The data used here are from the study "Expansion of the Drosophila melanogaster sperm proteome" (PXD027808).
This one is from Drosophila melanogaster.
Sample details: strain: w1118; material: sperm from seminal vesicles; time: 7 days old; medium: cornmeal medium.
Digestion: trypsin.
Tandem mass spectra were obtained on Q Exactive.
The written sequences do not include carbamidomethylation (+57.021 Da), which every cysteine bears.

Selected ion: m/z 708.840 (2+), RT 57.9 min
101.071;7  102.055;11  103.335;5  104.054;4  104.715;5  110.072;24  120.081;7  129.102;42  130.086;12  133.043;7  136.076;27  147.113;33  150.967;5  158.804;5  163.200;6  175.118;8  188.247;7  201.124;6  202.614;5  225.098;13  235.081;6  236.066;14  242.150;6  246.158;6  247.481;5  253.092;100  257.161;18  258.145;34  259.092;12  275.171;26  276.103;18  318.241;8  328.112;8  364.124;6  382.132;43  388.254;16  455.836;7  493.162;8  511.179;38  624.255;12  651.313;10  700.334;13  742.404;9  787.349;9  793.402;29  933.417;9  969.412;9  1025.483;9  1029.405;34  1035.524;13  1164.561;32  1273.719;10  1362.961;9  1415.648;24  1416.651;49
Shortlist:
* DHEEIFEEIQK: 90%
Modified residues: none | Molecular formula: C62H93N15O23 | Explained intensity: 71% | Bond coverage: 8 of 10 | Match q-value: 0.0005 | Neutral mass: 1415.665 Da | Residues whose order the peaks leave open: F6-E8
Peak annotations: {"253.092": "b2", "1416.651": "prec", "382.132": "b3", "129.102": "y1-H2O", "511.179": "b4", "258.145": "y2-NH3", "1029.405": "b8", "147.113": "y1", "1164.561": "y9", "793.402": "y6", "275.171": "y2", "110.072": "immonium H", "388.254": "y3", "700.334": "prec-NH3^2+", "225.098": "a2", "1035.524": "y8", "130.086": "y1-NH3", "259.092": "internal-EE", "624.255": "b5", "102.055": "immonium E", "651.313": "y10^2+", "493.162": "b4-H2O", "120.081": "immonium F", "101.071": "immonium Q", "364.124": "b3-H2O", "242.150": "internal-IQ", "235.081": "b2-H2O"}